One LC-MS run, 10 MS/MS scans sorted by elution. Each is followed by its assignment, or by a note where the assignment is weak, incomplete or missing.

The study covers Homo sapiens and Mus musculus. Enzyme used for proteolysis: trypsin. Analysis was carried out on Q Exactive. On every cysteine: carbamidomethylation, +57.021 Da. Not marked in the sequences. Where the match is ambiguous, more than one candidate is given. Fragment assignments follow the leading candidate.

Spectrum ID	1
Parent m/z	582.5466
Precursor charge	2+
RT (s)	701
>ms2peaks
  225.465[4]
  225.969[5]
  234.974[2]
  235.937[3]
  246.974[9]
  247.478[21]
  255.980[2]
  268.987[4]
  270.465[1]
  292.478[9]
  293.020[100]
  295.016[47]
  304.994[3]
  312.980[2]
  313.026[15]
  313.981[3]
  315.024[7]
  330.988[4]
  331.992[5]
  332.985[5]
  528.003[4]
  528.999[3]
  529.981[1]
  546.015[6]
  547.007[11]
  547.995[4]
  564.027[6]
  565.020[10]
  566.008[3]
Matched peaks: none
Potential peptides: not identified
Precursor neutral mass: 1163.079 Da

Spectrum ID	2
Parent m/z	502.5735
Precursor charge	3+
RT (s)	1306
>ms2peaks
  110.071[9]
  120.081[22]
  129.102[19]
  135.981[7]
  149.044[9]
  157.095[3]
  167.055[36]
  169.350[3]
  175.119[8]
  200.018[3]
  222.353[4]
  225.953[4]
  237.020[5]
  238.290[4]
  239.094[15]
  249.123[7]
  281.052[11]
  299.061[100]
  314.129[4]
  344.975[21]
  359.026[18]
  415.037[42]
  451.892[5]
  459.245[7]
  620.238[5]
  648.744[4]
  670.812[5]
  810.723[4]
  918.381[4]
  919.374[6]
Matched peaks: none
Potential peptides: no peptide assigned
Precursor neutral mass: 1504.699 Da

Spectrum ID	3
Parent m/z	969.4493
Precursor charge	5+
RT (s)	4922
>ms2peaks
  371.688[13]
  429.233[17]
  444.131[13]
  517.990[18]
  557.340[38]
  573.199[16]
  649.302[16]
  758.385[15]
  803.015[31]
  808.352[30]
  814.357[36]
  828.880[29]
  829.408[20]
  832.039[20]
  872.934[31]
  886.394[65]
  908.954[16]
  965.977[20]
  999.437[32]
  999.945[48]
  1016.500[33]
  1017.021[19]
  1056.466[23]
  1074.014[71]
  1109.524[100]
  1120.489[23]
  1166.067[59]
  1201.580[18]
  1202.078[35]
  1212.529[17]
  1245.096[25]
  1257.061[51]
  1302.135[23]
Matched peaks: none
Potential peptides: no confident match
Precursor neutral mass: 4842.210 Da

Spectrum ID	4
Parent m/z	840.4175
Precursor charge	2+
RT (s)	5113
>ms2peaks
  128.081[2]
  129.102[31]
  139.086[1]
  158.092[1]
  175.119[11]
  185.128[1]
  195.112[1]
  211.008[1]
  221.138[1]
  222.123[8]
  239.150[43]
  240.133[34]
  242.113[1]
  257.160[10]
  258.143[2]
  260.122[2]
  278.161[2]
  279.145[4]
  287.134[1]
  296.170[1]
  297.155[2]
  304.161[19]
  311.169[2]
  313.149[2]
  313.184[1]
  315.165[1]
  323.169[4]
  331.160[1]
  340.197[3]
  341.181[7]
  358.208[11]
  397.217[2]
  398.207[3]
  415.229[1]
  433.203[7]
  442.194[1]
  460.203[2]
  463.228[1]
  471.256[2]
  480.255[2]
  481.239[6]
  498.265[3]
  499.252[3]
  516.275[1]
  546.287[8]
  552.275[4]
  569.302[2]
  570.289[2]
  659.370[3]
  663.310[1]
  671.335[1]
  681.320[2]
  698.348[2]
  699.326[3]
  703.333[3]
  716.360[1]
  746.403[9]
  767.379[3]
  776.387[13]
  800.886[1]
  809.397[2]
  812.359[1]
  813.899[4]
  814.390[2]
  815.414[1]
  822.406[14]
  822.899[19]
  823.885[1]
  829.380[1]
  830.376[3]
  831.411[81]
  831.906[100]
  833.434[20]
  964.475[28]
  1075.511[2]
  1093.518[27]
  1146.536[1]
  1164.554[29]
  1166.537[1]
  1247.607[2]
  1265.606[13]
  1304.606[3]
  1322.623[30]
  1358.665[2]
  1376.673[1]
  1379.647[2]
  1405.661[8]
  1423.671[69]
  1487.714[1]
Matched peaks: 1423.671 y12; 776.387 y13 2+; 257.160 b2; 1304.606 b11; 1405.661 b12; 703.333 b12 2+; 129.102 y1-H2O; 258.143 y2-NH3; 358.208 y3-H2O; 415.229 y4-H2O; 239.150 b2-H2O; 240.133 b2-NH3; 831.411 parent-H2O 2+; 831.906 parent-NH3 2+; 287.134 internal GTQ
Potential peptides:
1) QKIPEMIDYEGTQK [25%]
Precursor neutral mass: 1678.820 Da

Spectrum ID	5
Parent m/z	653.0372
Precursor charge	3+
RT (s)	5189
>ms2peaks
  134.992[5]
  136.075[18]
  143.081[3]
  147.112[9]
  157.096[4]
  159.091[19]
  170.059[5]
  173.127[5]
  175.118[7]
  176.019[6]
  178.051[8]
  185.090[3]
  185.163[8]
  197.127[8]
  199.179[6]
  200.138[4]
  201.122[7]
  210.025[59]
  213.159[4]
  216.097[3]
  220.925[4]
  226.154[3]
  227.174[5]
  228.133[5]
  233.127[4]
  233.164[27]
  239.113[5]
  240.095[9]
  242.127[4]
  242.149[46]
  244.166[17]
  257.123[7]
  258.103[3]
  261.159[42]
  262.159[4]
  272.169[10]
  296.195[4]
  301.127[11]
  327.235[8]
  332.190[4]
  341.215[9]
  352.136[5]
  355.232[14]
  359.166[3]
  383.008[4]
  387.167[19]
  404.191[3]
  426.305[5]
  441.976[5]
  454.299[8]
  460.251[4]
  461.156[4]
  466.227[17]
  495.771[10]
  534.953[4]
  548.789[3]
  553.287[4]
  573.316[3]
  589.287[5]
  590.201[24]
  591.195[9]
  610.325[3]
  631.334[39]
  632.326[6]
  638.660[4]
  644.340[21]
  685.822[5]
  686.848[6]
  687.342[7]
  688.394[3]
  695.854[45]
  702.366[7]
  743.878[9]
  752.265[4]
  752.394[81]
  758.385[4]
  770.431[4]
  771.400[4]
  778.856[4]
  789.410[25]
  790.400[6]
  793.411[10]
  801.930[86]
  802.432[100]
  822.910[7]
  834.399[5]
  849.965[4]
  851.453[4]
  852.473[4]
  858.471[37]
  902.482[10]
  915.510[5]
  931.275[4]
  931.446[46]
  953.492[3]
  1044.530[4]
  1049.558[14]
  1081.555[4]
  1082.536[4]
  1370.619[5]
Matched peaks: 175.118 y1; 495.771 y9 2+; 553.287 y10 2+; 631.334 y12 2+; 695.854 y13 2+; 752.394 y14 2+; 801.930 y15 2+; 858.471 y16 2+; 242.149 b3; 355.232 b4; 454.299 b5; 686.848 y13-H2O 2+; 687.342 y13-NH3 2+; 743.878 y14-NH3 2+; 793.411 y15-NH3 2+; 849.965 y16-NH3 2+; 327.235 a4; 426.305 a5; 802.432 y15 2+ isotope
Potential peptides:
1) GALIVLEGVDRAGKSTQSR [90%]
Modified residues: none
Species: Homo sapiens
Precursor neutral mass: 1956.090 Da

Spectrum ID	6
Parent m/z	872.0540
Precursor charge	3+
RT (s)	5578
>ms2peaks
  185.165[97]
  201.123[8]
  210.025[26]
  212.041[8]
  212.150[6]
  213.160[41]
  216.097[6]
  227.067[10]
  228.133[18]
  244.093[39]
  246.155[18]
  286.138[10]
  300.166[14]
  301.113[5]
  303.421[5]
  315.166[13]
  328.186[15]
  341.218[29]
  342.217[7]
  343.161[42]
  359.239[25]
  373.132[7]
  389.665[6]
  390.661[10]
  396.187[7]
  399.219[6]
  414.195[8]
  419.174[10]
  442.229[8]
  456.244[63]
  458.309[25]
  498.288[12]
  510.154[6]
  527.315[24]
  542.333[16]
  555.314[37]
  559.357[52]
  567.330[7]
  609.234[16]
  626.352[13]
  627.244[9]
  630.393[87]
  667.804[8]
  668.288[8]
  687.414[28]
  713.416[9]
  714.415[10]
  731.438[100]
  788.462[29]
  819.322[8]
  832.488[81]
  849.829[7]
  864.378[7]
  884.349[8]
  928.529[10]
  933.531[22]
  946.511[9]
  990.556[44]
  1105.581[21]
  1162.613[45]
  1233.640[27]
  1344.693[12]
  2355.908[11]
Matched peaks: none
Potential peptides: unassigned
Precursor neutral mass: 2613.140 Da

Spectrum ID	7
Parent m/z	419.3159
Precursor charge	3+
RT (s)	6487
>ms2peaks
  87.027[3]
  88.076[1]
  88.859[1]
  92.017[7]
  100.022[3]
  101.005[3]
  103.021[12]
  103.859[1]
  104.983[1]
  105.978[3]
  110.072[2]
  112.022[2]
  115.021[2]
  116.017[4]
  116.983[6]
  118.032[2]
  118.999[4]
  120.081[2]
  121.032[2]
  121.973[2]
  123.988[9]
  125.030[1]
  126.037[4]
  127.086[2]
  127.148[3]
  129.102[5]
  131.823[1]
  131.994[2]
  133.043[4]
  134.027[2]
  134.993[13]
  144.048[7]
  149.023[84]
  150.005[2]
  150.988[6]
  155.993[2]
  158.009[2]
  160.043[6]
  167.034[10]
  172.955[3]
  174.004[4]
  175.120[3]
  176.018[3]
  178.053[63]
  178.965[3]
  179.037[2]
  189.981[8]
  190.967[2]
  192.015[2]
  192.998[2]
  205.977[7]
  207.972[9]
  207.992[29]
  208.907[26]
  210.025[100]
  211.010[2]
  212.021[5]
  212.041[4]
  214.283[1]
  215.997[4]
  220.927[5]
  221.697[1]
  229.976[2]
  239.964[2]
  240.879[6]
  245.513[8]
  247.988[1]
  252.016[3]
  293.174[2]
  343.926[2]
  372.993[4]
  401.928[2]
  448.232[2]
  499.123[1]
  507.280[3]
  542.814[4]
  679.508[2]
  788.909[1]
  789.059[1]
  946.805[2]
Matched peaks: none
Potential peptides: no reliable match
Precursor neutral mass: 1254.926 Da

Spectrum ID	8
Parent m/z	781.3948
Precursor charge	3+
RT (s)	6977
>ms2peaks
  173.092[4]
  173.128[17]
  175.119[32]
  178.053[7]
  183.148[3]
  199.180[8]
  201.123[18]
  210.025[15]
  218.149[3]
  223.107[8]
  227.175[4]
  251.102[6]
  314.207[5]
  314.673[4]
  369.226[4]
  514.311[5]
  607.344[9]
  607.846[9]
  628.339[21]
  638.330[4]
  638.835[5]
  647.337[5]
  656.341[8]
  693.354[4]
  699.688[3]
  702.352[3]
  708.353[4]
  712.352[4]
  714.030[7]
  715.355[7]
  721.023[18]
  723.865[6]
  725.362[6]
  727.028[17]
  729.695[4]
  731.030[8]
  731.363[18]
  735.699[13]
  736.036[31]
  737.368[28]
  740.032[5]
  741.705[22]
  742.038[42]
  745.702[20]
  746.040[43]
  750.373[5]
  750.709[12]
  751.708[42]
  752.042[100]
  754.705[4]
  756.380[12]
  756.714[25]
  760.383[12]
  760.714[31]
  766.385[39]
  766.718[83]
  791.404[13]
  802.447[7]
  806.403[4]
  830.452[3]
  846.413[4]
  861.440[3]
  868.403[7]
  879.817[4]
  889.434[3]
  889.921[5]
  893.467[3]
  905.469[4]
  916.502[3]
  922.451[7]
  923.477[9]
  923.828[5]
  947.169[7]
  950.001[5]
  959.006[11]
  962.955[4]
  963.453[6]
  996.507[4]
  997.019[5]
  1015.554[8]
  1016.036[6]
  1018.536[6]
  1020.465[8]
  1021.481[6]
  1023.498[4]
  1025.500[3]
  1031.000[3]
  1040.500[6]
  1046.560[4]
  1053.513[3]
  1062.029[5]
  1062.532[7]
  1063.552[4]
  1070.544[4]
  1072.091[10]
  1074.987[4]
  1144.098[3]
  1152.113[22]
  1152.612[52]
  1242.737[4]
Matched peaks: none
Potential peptides: no confident match
Precursor neutral mass: 2341.163 Da

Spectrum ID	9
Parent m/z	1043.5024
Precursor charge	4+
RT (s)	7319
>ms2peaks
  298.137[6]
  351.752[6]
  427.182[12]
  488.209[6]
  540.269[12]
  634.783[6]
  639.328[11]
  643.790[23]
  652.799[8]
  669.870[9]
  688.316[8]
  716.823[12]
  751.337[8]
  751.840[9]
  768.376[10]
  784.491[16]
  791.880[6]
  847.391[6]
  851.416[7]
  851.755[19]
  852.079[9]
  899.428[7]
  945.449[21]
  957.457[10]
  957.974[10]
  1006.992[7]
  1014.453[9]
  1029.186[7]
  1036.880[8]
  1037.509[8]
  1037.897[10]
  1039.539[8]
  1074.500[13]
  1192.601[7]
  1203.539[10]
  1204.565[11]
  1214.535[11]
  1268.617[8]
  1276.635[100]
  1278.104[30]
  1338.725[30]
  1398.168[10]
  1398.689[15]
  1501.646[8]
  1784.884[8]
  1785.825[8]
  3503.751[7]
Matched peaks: none
Potential peptides: no peptide assigned
Precursor neutral mass: 4169.980 Da

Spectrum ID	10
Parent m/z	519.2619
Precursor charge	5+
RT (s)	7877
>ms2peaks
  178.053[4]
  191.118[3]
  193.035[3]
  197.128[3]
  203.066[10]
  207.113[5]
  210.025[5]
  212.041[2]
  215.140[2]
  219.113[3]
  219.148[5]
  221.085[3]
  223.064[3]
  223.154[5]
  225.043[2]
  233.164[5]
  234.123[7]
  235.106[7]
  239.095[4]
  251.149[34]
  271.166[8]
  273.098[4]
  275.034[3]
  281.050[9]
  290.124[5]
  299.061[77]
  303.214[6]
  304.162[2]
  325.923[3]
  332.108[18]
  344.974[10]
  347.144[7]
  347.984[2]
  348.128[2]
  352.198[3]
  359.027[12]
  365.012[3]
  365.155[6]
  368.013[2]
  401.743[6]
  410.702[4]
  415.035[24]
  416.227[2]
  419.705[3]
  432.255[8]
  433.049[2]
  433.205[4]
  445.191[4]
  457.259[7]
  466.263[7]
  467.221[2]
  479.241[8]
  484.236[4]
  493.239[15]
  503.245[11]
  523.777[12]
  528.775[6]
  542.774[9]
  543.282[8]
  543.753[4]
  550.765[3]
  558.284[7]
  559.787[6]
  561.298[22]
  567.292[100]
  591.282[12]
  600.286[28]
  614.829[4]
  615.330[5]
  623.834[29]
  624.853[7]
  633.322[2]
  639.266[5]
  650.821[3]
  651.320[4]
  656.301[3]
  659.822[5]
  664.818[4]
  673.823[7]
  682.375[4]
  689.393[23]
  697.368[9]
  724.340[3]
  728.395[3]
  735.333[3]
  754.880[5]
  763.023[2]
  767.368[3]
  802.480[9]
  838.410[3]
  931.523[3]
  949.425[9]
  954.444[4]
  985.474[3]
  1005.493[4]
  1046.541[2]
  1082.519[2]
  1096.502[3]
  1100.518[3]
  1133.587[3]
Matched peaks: none
Potential peptides: unidentified
Precursor neutral mass: 2591.273 Da